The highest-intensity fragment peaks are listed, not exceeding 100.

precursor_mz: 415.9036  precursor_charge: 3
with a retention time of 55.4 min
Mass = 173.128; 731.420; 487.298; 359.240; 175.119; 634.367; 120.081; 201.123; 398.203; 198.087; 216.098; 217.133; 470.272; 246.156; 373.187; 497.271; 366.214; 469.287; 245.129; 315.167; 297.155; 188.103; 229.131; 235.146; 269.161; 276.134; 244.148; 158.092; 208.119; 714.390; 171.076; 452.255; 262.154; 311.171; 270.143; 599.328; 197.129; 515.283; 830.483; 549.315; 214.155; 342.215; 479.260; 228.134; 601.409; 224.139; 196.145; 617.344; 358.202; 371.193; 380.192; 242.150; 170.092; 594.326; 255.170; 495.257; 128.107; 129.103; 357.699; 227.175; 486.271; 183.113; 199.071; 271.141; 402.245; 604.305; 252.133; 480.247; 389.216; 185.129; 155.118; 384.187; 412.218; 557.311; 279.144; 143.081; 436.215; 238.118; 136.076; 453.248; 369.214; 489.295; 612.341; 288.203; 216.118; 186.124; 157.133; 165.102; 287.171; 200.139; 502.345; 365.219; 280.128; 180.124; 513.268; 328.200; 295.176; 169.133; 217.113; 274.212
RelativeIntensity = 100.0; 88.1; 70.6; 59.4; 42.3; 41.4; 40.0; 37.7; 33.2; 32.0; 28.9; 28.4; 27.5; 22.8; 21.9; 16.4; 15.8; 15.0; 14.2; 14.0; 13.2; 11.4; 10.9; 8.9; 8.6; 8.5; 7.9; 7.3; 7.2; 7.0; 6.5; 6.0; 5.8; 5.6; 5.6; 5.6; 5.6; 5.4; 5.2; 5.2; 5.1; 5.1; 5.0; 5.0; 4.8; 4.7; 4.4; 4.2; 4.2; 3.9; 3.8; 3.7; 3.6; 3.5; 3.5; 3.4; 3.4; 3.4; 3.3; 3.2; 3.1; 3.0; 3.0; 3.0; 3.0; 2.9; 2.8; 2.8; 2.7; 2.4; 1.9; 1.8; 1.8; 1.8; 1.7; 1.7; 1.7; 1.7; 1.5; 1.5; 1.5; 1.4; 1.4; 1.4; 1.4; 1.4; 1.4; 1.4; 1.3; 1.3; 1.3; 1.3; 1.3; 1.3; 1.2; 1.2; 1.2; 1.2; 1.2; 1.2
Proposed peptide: SLNTVPFQIAR (confidence 99%)
Precursor error: +1.0 ppm; Intensity explained: 83%; Protein: Small ribosomal subunit protein uS4 (rpsD, P9WH35); Observed mass: 1244.689 Da; Order not shown by the fragments: S1-L2
Fragment ions:
| m/z | ion |
|---|---|
| 173.128 | a2 |
| 731.420 | y6 |
| 487.298 | y4 |
| 359.240 | y3 |
| 175.119 | y1 |
| 634.367 | y5 |
| 120.081 | imm. F |
| 201.123 | b2 |
| 398.203 | b4-H2O |
| 198.087 | int NT-H2O |
| 216.098 | int NT |
| 217.133 | int PF-CO |
| 470.272 | y4-NH3 |
| 246.156 | y2 |
| 373.187 | int PFQ |
| 497.271 | b5-H2O |
| 366.214 | y6^2 |
| 469.287 | y4-H2O |
| 245.129 | int PF |
| 315.167 | b3 |
| 297.155 | b3-H2O |
| 188.103 | int NT-CO |
| 229.131 | y2-NH3 |
| 276.134 | int FQ |
| 158.092 | y1-NH3 |
| 714.390 | y6-NH3 |
| 197.129 | int VP |
| 515.283 | b5 |
| 830.483 | y7 |
| 214.155 | int QI-CO |
| 342.215 | y3-NH3 |
| 228.134 | int LN |
| 617.344 | y5-NH3 |
| 242.150 | int QI |
| 594.326 | b6-H2O |
| 357.699 | y6-NH3^2 |
| 486.271 | int PFQI |
| 183.113 | b2-H2O |
| 389.216 | int FQI |
| 185.129 | int IA |
| 412.218 | int NTVP |
| 557.311 | int PFQIA |
| 612.341 | b6 |
| 157.133 | int IA-CO |
| 287.171 | a3 |
| 200.139 | int LN-CO |
| 180.124 | y3^2 |
| 169.133 | int VP-CO |

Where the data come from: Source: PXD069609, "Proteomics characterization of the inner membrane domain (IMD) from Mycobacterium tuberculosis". This sample is of Mycobacterium tuberculosis TBR27 origin. Sample conditions: material: inner membrane domain fraction; medium: Middlebrook 7H9 with OADC. Digested with trypsin. The mass spectrometer used for acquisition was Q Exactive.